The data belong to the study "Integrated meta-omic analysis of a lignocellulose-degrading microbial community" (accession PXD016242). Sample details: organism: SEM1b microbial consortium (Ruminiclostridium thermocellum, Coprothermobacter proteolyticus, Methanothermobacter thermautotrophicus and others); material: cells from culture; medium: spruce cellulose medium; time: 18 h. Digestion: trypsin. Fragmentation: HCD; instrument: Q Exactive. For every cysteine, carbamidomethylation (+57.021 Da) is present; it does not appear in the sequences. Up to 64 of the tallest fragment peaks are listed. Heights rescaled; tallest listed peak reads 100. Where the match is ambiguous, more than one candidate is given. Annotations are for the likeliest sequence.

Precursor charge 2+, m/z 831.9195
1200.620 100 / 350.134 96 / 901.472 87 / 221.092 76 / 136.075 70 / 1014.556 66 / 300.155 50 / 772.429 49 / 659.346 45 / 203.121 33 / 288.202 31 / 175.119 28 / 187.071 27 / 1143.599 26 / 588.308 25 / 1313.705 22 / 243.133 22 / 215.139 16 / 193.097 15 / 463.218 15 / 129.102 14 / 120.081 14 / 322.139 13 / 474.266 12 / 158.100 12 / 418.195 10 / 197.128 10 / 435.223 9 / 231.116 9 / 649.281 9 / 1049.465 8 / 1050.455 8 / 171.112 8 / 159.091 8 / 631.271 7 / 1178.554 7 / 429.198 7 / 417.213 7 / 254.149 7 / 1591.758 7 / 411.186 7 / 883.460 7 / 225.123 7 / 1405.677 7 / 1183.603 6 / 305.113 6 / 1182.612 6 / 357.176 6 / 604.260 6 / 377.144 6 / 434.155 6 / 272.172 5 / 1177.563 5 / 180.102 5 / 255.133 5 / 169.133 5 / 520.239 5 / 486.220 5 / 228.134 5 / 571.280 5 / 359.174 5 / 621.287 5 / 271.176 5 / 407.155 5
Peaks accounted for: y1 (175.119) | y2 (288.202) | y4 (474.266) | y5 (588.308) | y6 (659.346) | y7 (772.429) | y8 (901.472) | y9 (1014.556) | y10 (1143.599) | y11 (1200.620) | y12 (1313.705) | b2 (221.092) | b3 (350.134) | b4 (463.218) | b5 (520.239) | b6 (649.281) | y2-NH3 (271.176) | y5-NH3 (571.280) | y8-H2O (883.460) | y11-H2O (1182.612) | y11-NH3 (1183.603) | b6-H2O (631.271) | a2 (193.097) | a3 (322.139) | a4 (435.223) | a6 (621.287) | int. LG (171.112) | int. GE (187.071) | int. EL-CO (215.139) | int. EL-H2O (225.123) | int. EL (243.133) | int. GEL (300.155) | int. GELG (357.176) | int. ELGE (429.198) | imm Y (136.075)
Sequences that fit:
#1 YGELGEIELANGEIR, 0.99
Modifications: none
Chemical formula: C72H115N19O26
Mass error: -1.0 ppm
Share of listed intensity explained: 81%
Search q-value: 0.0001
Species: Acetivibrio thermocellus
Neutral mass: 1661.824 Da
Residues the ladder does not order: Y1-G2, G12-E13